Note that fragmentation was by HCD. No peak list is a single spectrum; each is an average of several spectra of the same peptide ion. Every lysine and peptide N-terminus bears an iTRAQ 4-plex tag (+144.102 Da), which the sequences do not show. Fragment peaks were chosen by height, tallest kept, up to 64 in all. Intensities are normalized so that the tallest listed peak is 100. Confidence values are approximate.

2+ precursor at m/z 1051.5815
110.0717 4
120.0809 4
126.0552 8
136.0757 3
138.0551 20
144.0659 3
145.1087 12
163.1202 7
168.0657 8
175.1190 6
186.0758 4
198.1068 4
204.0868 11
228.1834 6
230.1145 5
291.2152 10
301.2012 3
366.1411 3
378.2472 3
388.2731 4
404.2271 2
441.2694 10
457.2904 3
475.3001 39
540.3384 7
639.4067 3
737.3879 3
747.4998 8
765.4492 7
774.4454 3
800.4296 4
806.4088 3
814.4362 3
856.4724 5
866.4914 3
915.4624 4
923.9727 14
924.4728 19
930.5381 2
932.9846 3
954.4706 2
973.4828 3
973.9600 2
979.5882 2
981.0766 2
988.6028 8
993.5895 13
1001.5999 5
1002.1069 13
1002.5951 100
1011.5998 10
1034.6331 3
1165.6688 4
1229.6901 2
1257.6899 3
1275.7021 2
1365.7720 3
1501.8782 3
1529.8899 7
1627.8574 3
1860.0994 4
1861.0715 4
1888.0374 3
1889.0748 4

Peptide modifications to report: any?
Yes, namely phosphorylation on S3.

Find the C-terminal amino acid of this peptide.
The residue is lysine (K).

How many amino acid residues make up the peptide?
14 amino acid residues.

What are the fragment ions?
  145.1087 tag ion
  291.2152 y1
  366.1411 S[Phospho]VV internal
  378.2472 y2
  441.2694 b3-H3PO4
  457.2904 y3-H2O
  475.3001 y3
  540.3384 b4-H3PO4
  639.4067 b5-H3PO4
  737.3879 b5
  747.4998 y4
  765.4492 b11-H3PO4++
  806.4088 b6-H2O
  814.4362 b11++
  1002.5951 precursor-H3PO4++
  1034.6331 y6
  1165.6688 y7
  1257.6899 b10-H3PO4
  1365.7720 y9
  1529.8899 b11-H3PO4
  1627.8574 b11

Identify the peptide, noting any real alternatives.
{"RAS[Phospho]VVSLMTWKPSK": 0.99}

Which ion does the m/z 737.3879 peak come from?
The m/z 737.3879 peak is b5, meaning the first 5 residues (RASVV), charge 1+.

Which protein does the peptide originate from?
Protein EVI2B (Evi2b, Q8VD58), residues 267 to 280.

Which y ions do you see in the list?
y1, y2, y3, y4, y6, y7 and y9.